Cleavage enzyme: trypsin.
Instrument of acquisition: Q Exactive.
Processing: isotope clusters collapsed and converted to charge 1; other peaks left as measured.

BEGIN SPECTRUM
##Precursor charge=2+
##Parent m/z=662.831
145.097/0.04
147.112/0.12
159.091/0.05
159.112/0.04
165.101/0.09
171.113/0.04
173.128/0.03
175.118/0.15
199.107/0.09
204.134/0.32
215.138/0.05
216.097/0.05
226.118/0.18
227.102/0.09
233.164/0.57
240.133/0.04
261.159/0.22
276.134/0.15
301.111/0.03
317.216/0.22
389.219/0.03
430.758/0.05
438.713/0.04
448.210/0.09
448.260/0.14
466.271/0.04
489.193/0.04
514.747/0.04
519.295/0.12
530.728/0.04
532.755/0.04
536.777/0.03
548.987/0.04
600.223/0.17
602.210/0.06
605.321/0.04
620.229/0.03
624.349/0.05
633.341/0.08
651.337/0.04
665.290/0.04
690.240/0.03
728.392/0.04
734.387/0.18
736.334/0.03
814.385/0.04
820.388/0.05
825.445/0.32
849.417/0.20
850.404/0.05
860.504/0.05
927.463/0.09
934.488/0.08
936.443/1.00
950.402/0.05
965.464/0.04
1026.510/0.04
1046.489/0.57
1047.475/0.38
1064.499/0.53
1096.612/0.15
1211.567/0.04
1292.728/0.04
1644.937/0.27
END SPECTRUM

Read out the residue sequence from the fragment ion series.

The precursor ion at m/z 662.831 carries charge 2+, so its neutral mass is 1323.647 Da.

y series, read from the C-terminus, beginning at water plus a proton (19.018):
y1 147.112: +128.094 = K
y2 204.134: +57.022 = G
y3 317.216: +113.082 = L/I
y4 448.260: +131.044 = M
y5 519.295: +71.035 = A
y6 633.341: +114.046 = N
y7 734.387: +101.046 = T
y8 849.417: +115.030 = D
y9 936.443: +87.026 = S
y10 1064.499: +128.056 = Q
y11 1211.567: +147.068 = F
Taking the last y ion from MH+ leaves 113.09 = L/I

b ions, from the N-terminus, starting at a proton (1.007):
b2 261.159: +260.152 = a gap, perhaps F + L/I
b3 389.219: +128.060 = Q

The peptide LFQSDTNAMLGK is the match, with a theoretical mass of 1323.649 Da. These steps cannot tell L from I.

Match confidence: firm, 99%
Peak labels: y9 at 936.44, a2 at 233.16, y10-H2O at 1046.49, y10 at 1064.50, y10-NH3 at 1047.48, y2 at 204.13, y3 at 317.22, b2 at 261.16, y8 at 849.42, y7 at 734.39, int. FQ at 276.13, y4 at 448.26, y5 at 519.30, y1 at 147.11, y6 at 633.34, int. QS at 216.10, y10++ at 532.76, y11 at 1211.57, int. LG at 171.11, b3 at 389.22